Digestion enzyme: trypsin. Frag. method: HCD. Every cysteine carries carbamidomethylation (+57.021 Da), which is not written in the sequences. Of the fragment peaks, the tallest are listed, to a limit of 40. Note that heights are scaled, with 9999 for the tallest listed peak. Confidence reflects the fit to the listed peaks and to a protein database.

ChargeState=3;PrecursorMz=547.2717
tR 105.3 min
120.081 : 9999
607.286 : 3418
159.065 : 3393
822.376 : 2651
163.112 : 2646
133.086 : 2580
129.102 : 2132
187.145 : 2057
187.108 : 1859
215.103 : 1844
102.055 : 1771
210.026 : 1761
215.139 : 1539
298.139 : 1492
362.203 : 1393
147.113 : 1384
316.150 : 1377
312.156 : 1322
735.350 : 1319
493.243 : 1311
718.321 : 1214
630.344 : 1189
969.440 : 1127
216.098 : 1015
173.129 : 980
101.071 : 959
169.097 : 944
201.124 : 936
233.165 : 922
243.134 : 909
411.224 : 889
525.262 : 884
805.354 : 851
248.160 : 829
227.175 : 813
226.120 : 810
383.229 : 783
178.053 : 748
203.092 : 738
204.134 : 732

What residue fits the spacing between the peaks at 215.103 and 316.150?
Taking the difference yields 101.047, in agreement with threonine (T), residue mass 101.048.

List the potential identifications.
VDTILEFSQNMNTK, very high

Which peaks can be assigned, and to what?
101.071 → Q immonium
102.055 → E immonium
120.081 → F immonium
129.102 → y(1)-H2O
147.113 → y(1)
187.108 → a(2)
187.145 → int(TI-CO)
215.103 → b(2)
215.139 → int(TI)
216.098 → int(SQ)
227.175 → int(IL)
243.134 → int(LE)
248.160 → y(2)
298.139 → b(3)-H2O
316.150 → b(3)
362.203 → y(3)
411.224 → b(4)-H2O
493.243 → y(4)
607.286 → y(5)
718.321 → y(6)-NH3
735.350 → y(6)
805.354 → y(7)-NH3
822.376 → y(7)
969.440 → y(8)

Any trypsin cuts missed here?
No missed sites.